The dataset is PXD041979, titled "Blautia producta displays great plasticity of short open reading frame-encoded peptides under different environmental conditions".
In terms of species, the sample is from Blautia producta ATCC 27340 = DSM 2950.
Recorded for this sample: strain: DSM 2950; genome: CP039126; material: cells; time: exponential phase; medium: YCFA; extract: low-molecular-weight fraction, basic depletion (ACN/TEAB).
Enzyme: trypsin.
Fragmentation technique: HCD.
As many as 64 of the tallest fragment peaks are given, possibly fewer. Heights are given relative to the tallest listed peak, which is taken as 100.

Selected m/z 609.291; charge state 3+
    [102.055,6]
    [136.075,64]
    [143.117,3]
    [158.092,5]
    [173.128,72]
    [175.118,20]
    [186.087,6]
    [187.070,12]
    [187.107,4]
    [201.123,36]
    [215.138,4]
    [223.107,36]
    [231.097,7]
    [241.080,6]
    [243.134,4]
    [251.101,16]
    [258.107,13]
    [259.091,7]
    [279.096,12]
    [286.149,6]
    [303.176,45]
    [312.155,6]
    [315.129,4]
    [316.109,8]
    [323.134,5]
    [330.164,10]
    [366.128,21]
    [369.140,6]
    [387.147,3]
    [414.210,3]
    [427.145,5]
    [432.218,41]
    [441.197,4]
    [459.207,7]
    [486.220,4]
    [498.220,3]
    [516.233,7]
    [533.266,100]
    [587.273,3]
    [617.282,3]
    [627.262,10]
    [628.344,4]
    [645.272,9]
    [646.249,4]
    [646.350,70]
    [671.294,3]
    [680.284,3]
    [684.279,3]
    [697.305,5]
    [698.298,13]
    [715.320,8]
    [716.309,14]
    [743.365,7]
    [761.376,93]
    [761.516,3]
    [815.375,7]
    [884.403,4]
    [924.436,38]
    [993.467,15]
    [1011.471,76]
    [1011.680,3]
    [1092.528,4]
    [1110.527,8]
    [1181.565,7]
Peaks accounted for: y5 533.266; y7 761.376; y9 1011.471; a2 173.128; y6 646.350; imm Y 136.075; y3 303.176; y4 432.218; y8 924.436; int(SY-CO) 223.107; b2 201.123; int(SYD) 366.128; y1 175.118; int(SY) 251.101; y9-H2O 993.467; b7 716.309; int(GQ[Deamidated]A) 258.107; b7-H2O 698.298; int(YD) 279.096; int(EG) 187.070; b6-H2O 627.262; b3 330.164; b6 645.272; int(EE) 259.091; b4 459.207; b8 815.375; b5 516.233; y7-H2O 743.365; int(TE) 231.097; y11 1181.565; int(EE-H2O) 241.080; imm E 102.055; b3-H2O 312.155; y3-NH3 286.149; y1-NH3 158.092; y6-H2O 628.344; y10-H2O 1092.528; int(VS) 187.107; int(LE) 243.134; b4-H2O 441.197; b9-H2O 884.403; int(LT) 215.138; y4-H2O 414.210; int(EGQ[Deamidated]A) 387.147; b5-H2O 498.220
Possible sequences: {"SLEEGQ[Deamidated]AVSYDLTEGAR": "fairly confident, 85%", "another sequence or form": "doubtful, 15%"}
Explained intensity: 91%
Cleavages seen: 14 of 16
Source protein: Cold-shock protein (GXM18_07700, A0ABX6J5K1)
Position in protein: 40-56
Species: Blautia producta
Measured neutral mass: 1824.851 Da
Stretches of unproven order: S1-L2, G15-A16